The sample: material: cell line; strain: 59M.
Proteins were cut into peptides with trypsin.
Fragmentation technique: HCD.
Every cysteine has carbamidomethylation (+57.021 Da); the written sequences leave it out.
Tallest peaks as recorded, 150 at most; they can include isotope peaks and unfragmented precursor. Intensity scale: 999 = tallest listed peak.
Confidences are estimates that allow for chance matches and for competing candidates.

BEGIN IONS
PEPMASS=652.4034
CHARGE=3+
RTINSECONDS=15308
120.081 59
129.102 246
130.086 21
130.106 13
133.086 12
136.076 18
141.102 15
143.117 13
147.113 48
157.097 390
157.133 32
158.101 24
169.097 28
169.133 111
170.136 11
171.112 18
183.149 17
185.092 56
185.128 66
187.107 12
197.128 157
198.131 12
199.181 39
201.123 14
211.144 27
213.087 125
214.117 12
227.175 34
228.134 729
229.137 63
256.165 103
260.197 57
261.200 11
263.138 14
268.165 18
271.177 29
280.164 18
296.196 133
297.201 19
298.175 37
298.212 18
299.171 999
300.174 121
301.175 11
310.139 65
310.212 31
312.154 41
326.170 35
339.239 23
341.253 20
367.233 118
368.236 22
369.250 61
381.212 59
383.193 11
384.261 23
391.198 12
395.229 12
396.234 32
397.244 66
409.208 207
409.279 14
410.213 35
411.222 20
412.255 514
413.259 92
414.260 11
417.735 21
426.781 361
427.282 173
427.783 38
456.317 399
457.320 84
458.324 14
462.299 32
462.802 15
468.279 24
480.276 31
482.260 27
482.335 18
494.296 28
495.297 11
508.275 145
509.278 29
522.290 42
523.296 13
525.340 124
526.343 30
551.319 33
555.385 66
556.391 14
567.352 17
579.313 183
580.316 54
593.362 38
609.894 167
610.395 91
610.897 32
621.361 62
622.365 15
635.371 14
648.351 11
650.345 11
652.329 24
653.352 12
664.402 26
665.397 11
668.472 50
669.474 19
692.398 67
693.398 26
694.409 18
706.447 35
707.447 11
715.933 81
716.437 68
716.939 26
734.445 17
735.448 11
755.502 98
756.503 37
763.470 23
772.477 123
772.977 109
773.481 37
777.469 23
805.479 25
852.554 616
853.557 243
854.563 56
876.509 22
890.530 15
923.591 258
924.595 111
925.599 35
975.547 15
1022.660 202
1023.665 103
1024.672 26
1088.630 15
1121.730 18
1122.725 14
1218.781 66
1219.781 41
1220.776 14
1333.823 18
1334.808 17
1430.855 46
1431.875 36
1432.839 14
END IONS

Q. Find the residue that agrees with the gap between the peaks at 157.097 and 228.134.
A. The step is 71.037; alanine (A) has residue mass 71.037 and matches it.

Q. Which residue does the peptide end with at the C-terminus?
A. K, that is, lysine.

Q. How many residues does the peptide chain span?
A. A total of 19 residues.

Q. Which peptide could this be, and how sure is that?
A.
* (carb)-LAAIIPDPVVAPSIVPVLK (prob. 99%)

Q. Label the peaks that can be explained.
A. b3 at 299.171 | b2 at 228.134 | y8 at 852.554 | b4 at 412.255 | y4 at 456.317 | b1 at 157.097 | y8++ at 426.781 | y9 at 923.591 | a1 at 129.102 | y8 iso1 at 853.557 | internal PDPV at 409.208 | y10 at 1022.660 | internal PDPVVA at 579.313 | y8++ iso1 at 427.282 | y12++ at 609.894 | internal PV at 197.128 | internal PDPVV at 508.275 | internal PVV at 296.196 | internal PD at 213.087 | b5 at 525.340 | y15++ at 772.477 | b3 iso1 at 300.174 | internal PVVA at 367.233 | y9 iso1 at 924.595 | internal PV-CO at 169.133 | y15++ iso1 at 772.977 | internal AAI at 256.165 | y10 iso1 at 1023.665 | y7 at 755.502 | b4 iso1 at 413.259 | y12++ iso1 at 610.395 | y4 iso1 at 457.320 | y14++ at 715.933 | y14++ iso1 at 716.437 | internal AI at 185.128 | internal PSIV at 397.244 | y5 at 555.385 | y12 at 1218.781 | internal PDP at 310.139 | b2 iso1 at 229.137 | y7-H2O++ at 369.250 | y2 at 260.197 | internal PS at 185.092 | y8 iso2 at 854.563 | internal PDPVVA iso1 at 580.316 | y6 at 668.472 | y1 at 147.113 | y14 at 1430.855 | y12 iso1 at 1219.781 | internal DPV at 312.154 | internal II-CO at 199.181 | y8++ iso2 at 427.783 | internal PSIVPV at 593.362 | y15++ iso2 at 773.481 | internal PSI at 298.175 | y7 iso1 at 756.503 | internal PDPV iso1 at 410.213 | y9 iso2 at 925.599 | internal IPD at 326.170 | internal II at 227.175 | internal PVVAPS at 551.319 | y9++ at 462.299 | internal AI-CO at 157.133 | y12++ iso2 at 610.897 | internal IVP at 310.212 | b5 iso1 at 526.343 | internal PDPVV iso1 at 509.278 | a3 at 271.177 | internal PSIVP at 494.296 | internal AP at 169.097 | internal IP at 211.144 | y14++ iso2 at 716.939 | y10 iso2 at 1024.672 | b1 iso1 at 158.101 | y15-H2O++ at 763.470 | a4 at 384.261 | internal PVVA iso1 at 368.236 | y1-NH3 at 130.086 | internal DPVV at 411.222 | y3-H2O at 341.253 | internal PVV iso1 at 297.201 | y6 iso1 at 669.474 | y11 at 1121.730 | internal VA at 171.112 | internal VAP at 268.165 | internal PSI-H2O at 280.164 | internal AII at 298.212 | internal IP-CO at 183.149 | y9++ iso1 at 462.802 | internal AP-CO at 141.102 | y5 iso1 at 556.391 | internal SI at 201.123 | internal IVPV at 409.279 | y12 iso2 at 1220.776 | y4 iso2 at 458.324 | y11 iso1 at 1122.725 | a1 iso1 at 130.106 | internal VA-CO at 143.117 | internal PV iso1 at 198.131 | internal PV-CO iso1 at 170.136 | b3 iso2 at 301.175 | b4 iso2 at 414.260 | y2 iso1 at 261.200 | internal PSIVP iso1 at 495.297

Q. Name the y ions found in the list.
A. y1, y2, y4, y5, y6, y7, y8, y9, y10, y11, y12, y14 and y15.

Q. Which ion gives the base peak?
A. m/z: 299.171 | Ion: b3 | Description: the first 3 residues (LAA), charge 1+

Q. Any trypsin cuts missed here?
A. None.

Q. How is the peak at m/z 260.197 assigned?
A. The peak at m/z 260.197 is the ion y2, which here means the last 2 residues (LK), charge 1+.